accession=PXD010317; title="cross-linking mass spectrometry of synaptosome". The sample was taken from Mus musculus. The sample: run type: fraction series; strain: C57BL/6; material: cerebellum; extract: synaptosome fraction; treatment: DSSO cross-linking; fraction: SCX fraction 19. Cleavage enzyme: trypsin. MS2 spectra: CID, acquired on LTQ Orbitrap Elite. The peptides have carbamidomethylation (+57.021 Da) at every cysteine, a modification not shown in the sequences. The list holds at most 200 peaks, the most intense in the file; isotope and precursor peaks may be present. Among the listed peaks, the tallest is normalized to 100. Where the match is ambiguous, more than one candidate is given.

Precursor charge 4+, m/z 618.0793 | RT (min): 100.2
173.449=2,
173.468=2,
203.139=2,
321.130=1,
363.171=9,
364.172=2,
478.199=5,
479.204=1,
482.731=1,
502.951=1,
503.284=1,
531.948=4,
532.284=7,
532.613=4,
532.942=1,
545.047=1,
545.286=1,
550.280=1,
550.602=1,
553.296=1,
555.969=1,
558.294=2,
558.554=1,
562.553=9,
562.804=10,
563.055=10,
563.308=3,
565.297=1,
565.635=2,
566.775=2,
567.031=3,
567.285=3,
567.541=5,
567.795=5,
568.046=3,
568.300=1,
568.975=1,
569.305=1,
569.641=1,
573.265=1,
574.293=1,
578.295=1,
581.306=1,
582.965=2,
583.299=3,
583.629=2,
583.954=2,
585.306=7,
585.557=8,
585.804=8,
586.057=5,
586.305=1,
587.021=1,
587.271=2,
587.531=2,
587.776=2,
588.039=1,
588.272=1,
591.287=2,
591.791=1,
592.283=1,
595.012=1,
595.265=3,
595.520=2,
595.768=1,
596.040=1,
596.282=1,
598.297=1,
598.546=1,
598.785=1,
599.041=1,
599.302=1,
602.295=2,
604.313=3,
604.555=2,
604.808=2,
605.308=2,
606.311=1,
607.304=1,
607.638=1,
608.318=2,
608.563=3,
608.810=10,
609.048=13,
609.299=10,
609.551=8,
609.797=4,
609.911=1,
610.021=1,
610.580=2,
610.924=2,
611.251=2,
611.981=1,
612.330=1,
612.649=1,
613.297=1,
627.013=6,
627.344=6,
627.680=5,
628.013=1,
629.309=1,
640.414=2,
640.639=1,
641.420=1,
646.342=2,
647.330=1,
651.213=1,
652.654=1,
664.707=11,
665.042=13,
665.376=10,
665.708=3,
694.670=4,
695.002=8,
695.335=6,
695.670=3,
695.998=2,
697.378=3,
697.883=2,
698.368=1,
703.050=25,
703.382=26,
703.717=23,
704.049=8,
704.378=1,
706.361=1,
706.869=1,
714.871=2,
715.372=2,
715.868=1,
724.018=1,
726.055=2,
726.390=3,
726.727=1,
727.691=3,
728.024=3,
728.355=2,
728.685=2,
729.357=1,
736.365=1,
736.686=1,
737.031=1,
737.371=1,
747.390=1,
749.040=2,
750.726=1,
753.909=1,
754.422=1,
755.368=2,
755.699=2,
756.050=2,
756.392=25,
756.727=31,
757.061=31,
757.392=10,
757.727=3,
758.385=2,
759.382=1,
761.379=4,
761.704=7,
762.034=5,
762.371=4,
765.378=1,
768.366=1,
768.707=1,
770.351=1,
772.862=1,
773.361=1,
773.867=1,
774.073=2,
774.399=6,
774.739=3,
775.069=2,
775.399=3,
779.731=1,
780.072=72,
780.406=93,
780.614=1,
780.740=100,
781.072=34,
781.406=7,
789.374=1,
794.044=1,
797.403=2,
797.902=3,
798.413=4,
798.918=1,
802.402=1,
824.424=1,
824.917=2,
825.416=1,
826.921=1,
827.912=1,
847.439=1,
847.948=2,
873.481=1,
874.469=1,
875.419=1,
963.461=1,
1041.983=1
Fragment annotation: 203.139 = y2, 363.171 = y3, 478.199 = y4, 591.287 = y5, 747.390 = y6, 963.461 = y8, 574.293 = y10 2+, 697.378 = b13 2+, 502.951 = b14 3+, 627.013 = b17 3+, 664.707 = b18 3+, 703.050 = b19 3+, 756.392 = b20 3+, 780.072 = b21 3+, 573.265 = y5-H2O, 364.172 = y3 isotope, 479.204 = y4 isotope, 503.284 = b14 3+ isotope, 627.344 = b17 3+ isotope, 627.680 = b17 3+ 2nd isotope, 628.013 = b17 3+ 3rd isotope, 665.042 = b18 3+ isotope, 665.376 = b18 3+ 2nd isotope, 665.708 = b18 3+ 3rd isotope, 697.883 = b13 2+ isotope, 703.382 = b19 3+ isotope, 703.717 = b19 3+ 2nd isotope, 704.049 = b19 3+ 3rd isotope, 756.727 = b20 3+ isotope, 757.061 = b20 3+ 2nd isotope, 757.392 = b20 3+ 3rd isotope, 780.406 = b21 3+ isotope, 780.740 = b21 3+ 2nd isotope, 781.072 = b21 3+ 3rd isotope
Interpretation: ITQTRRPEAPTAALSERLDCAL
Confidence in the match: 90%
PTMs: only the fixed ones; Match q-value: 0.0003; Protein match: Calcipressin-3 (Rcan3, Q9JKK0); Species: Mus musculus; Observed mass: 2468.288 Da